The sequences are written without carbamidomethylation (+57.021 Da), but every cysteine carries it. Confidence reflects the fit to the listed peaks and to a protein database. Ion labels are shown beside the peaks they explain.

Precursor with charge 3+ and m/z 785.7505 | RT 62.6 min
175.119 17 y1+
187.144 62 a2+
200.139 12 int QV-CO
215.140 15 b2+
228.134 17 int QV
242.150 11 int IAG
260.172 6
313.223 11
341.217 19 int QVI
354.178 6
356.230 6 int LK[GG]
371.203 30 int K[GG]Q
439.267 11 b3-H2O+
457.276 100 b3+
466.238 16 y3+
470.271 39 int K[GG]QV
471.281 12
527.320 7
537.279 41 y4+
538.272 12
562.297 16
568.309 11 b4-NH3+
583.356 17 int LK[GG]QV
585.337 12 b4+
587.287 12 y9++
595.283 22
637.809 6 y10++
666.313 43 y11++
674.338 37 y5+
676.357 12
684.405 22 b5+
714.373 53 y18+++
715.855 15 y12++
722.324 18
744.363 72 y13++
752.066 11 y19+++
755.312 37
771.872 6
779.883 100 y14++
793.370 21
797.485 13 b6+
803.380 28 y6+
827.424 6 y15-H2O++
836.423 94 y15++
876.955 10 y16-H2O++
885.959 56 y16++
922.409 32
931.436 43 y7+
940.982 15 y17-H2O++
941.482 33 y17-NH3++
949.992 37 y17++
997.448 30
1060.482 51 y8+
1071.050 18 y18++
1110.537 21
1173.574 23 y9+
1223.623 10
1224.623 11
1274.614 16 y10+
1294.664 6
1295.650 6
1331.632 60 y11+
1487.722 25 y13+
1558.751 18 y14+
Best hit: TLK[GG]QVIAGVGTLEQEHAQYR
Assignment confidence: 99%
PTMs: a diglycine remnant of ubiquitin on K3
Molecular formula: C102H167N31O33
Theoretical neutral mass: 2354.2343 Da
Explained intensity: 82%
Cleavages seen: 18 of 19
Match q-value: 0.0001
Precursor neutral mass: 2354.230 Da

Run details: Material from Mus musculus was analysed. Sample conditions: material: macrophages; treatment: lipopolysaccharide; extract: K-ε-GG ubiquitin remnant peptide enrichment. Protease: trypsin. For these measurements the instrument was Q Exactive and fragmentation was done by HCD.